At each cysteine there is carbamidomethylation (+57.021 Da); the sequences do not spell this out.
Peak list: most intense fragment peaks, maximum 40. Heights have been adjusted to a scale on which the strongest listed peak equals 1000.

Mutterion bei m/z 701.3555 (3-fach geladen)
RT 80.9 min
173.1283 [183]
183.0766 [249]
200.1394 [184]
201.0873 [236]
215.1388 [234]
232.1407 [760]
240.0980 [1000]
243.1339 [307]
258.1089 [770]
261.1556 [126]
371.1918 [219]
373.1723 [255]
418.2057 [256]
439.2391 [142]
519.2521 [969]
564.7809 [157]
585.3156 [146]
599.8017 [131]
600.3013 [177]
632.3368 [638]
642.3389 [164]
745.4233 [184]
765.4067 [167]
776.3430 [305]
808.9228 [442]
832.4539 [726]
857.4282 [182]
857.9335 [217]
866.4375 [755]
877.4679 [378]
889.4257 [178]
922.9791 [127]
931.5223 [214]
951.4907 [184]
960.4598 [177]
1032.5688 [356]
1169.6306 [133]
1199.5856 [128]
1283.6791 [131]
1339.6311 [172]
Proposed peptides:
  [+42.0106]-ASGLDSFVNHTVSIITADGR (99%)
Formula: C90H144N26O32
Mass error: +0.3 ppm
Backbone bonds with an ion: 15 of 19
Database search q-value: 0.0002
Taxon: Psylliodes chrysocephalus
Precursor neutral mass: 2101.045 Da
Order not fixed by the main ion series: A1-S2, F7-V8, A17-D18, G19-R20
Peak labels: 232.1407 is y2 | 418.2057 is y4 | 519.2521 is y5 | 632.3368 is y6 | 745.4233 is y7 | 832.4539 is y8 | 931.5223 is y9 | 1032.5688 is y10 | 1169.6306 is y11 | 585.3156 is y11 2+ | 1283.6791 is y12 | 642.3389 is y12 2+ | 765.4067 is y14 2+ | 808.9228 is y15 2+ | 866.4375 is y16 2+ | 922.9791 is y17 2+ | 951.4907 is y18 2+ | 201.0873 is b2 | 258.1089 is b3 | 371.1918 is b4 | 857.4282 is y16-H2O 2+ | 183.0766 is b2-H2O | 240.0980 is b3-H2O | 1339.6311 is b13-H2O | 215.1388 is int IT | 373.1723 is int SGLD | 857.9335 is y16-H2O 2+ isotope

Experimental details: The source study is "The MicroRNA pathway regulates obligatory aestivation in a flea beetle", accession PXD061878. Origin (species): Psylliodes chrysocephalus. The sample: material: whole body, adult females (pool of 4). Enzyme: trypsin. Run on Q Exactive, fragmented with HCD.